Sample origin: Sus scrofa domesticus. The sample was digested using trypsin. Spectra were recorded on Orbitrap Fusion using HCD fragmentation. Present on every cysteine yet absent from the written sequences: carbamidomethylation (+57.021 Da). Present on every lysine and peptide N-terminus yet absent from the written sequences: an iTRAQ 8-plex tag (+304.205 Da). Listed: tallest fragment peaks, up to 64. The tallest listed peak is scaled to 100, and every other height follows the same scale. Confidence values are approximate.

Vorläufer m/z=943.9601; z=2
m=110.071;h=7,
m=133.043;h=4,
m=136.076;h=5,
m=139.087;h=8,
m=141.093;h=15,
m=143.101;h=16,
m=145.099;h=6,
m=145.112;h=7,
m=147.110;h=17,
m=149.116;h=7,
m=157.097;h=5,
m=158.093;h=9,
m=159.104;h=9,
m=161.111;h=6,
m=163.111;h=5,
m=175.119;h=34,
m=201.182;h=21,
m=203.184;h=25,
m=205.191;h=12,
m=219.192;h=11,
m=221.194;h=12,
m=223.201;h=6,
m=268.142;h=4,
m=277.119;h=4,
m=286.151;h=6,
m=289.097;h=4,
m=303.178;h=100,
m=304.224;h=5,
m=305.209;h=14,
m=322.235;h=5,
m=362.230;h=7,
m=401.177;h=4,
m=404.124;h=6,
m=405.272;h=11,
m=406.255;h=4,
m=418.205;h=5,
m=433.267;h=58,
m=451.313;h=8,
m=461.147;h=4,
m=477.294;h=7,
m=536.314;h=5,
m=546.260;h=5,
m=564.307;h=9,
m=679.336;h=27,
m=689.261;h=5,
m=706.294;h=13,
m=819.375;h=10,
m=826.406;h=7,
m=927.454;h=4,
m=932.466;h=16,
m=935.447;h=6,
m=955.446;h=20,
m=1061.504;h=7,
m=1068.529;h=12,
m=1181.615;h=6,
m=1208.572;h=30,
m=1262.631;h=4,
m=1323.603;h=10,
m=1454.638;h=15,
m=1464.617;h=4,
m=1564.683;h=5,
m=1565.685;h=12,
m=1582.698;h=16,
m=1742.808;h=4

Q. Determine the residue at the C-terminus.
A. That is arginine (R).

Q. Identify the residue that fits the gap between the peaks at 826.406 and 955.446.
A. Observed 129.040, residue mass 129.043, matched to glutamate (E).

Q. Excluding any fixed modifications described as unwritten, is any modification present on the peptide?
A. Modified: yes (deamidation on N10).

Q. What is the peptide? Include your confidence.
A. QMDFELLCQN(+0.98)GAR
Confidence: fairly confident, 90%

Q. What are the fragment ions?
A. 133.04 -> imm(C(cam)); 158.09 -> y1-NH3+; 175.12 -> y1+; 277.12 -> int FE; 286.15 -> y3-NH3+; 289.10 -> int CQ; 303.18 -> y3+; 401.18 -> y4-NH3+; 404.12 -> int CQN(+0.98); 405.27 -> a1+; 418.21 -> y4+; 433.27 -> b1+; 461.15 -> int CQN(+0.98)G; 536.31 -> a2+; 546.26 -> y5+; 564.31 -> b2+; 679.34 -> b3+; 689.26 -> y6-NH3+; 706.29 -> y6+; 819.38 -> y7+; 826.41 -> b4+; 927.45 -> a5+; 932.47 -> y8+; 935.45 -> p-NH3++; 955.45 -> b5+; 1061.50 -> y9+; 1068.53 -> b6+; 1181.62 -> b7+; 1208.57 -> y10+; 1323.60 -> y11+; 1454.64 -> y12+

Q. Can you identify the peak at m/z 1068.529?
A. m/z 1068.529: b6+, the first 6 residues (QMDFEL), charge 1+.

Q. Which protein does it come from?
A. Serotransferrin (TF, P09571), residues 565 to 577 (other genes whose proteins hold it: 30).